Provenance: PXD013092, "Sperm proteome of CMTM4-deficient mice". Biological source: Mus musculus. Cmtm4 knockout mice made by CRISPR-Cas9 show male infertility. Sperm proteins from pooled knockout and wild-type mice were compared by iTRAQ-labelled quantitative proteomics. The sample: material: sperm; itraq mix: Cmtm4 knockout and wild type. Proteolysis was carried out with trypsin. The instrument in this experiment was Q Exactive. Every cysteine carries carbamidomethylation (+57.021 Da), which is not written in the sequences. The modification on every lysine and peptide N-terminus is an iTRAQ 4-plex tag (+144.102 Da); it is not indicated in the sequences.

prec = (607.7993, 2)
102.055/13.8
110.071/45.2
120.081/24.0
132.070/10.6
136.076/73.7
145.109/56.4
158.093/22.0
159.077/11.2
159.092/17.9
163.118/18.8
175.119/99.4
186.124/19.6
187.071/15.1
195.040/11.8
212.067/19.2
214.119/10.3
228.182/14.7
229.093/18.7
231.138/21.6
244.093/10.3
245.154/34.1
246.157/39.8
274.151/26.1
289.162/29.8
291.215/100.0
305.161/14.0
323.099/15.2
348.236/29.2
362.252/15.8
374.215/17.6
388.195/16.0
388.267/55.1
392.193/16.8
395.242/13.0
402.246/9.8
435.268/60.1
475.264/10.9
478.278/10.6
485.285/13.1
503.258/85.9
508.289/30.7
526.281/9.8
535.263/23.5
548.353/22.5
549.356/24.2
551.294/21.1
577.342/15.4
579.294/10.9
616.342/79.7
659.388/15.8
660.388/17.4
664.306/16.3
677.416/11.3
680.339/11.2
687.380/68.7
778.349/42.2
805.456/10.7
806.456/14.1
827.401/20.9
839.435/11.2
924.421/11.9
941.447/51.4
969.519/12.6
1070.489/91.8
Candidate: ENFENYVR
Probability correct: 99%
Other candidates: none found
Theoretical neutral mass: 1213.5849 Da
Precursor error: -0.7 ppm
Neutral mass: 1213.584 Da
Termini: one end was not made by the enzyme
Order not fixed by the main ion series: Y6-V7
Annotated peaks: imm E = 102.055, imm F = 120.081, imm Y = 136.076, cleaved tag = 145.109, y1-NH3+ = 158.093, y1+ = 175.119, a1+ = 246.157, b1+ = 274.151, b2+ = 388.195, b3+ = 535.263, y4+ = 551.294, b4+ = 664.306, y5+ = 680.339, b5+ = 778.349, y6+ = 827.401, y7-NH3+ = 924.421, y7+ = 941.447